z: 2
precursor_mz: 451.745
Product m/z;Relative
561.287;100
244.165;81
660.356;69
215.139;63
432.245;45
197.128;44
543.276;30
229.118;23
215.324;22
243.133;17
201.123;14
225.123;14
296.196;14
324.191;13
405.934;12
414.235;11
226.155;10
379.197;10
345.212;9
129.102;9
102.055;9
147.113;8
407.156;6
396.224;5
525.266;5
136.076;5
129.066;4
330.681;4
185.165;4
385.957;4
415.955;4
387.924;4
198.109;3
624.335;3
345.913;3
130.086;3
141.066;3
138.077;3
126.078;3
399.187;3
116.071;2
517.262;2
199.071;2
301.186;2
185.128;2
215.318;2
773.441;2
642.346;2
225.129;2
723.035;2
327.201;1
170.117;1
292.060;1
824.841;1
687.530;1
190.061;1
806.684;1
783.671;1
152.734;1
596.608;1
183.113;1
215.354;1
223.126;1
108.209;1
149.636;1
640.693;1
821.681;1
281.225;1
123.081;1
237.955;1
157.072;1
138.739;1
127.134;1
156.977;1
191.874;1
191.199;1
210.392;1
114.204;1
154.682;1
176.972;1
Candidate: ELVESTPK
Match probability: 99%
PTMs: none; Calculated mass: 901.4757 Da; Taxon: Synechocystis sp.; Order taken from the database: none
Assignments: 102.055 -> a1, 129.102 -> y1-H2O, 130.086 -> y1-NH3, 147.113 -> y1, 201.123 -> internal-VE-CO, 215.139 -> a2, 225.123 -> b2-H2O, 226.155 -> y2-H2O, 229.118 -> internal-VE, 243.133 -> b2, 244.165 -> y2, 324.191 -> b3-H2O, 327.201 -> y3-H2O, 330.681 -> y6²⁺, 345.212 -> y3, 414.235 -> y4-H2O, 432.245 -> y4, 543.276 -> y5-H2O, 561.287 -> y5, 642.346 -> y6-H2O, 660.356 -> y6, 773.441 -> y7

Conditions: The analysed material came from Synechocystis sp. PCC 6803. Recorded for this sample: strain: PCC 6803 wild type; material: cells; genotype: wild type carrying rhamnose-inducible FLAG-tagged protein plasmid; medium: CD medium, high-density cultivation; time: 24 h after rhamnose induction; extract: anti-FLAG co-immunoprecipitation eluate. Digestion protease: trypsin. Acquisition was done on Q Exactive HF. Fragment peaks have been charge-reduced to 1+ wherever their charge could be determined.